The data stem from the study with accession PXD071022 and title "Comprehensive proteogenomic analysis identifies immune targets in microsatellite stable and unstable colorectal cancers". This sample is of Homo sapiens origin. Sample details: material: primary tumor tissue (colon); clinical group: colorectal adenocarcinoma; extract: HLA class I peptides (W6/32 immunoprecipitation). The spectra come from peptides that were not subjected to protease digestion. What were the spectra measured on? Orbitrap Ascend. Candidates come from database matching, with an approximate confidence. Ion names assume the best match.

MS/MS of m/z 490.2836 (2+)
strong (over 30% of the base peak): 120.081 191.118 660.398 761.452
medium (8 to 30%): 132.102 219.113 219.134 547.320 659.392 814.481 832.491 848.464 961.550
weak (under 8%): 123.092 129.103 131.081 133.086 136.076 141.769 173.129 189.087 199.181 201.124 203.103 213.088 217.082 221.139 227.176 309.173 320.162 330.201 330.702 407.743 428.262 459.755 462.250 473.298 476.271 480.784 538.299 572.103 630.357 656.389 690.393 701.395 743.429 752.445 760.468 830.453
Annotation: y7 = 761.452, immonium F = 120.081, y6 = 660.398, a2 = 191.118, y8 = 832.491, b2 = 219.113, y2 = 219.134, y5 = 547.320, y1 = 132.102, b8 = 848.464, y8-H2O = 814.481, b8-H2O = 830.453, y8-H2O(2+) = 407.743, y6(2+) = 330.702, b6 = 690.393, b3 = 320.162, y2-H2O = 201.124
Assignment: FATIRTASL, very strong
Modifications: none
Chemical formula: C44H74N12O13
Bonds covered: 7 of 8
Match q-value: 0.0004